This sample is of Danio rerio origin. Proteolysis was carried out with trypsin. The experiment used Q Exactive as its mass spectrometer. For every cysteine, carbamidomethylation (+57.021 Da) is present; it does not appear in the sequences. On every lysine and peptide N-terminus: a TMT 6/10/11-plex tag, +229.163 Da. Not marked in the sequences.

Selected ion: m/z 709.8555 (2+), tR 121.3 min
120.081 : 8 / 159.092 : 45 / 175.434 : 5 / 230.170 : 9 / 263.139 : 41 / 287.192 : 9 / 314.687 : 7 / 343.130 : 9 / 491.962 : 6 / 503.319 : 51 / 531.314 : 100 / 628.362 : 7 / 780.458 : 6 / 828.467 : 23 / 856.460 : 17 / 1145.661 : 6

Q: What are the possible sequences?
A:
- GPFPPMWNPF | near certain, 99%

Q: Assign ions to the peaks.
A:
263.14,y2
287.19,b1
531.31,b3
628.36,b4
856.46,b6
503.32,a3
828.47,a6
120.08,imm F
159.09,imm W
230.17,intact tag

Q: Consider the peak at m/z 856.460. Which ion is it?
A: m/z 856.460 corresponds to b6, i.e. the first 6 residues (GPFPPM), charge 1+.

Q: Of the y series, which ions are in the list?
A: y2.

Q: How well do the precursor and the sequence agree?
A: theoretical_mz=709.8601; error=-6.4 ppm.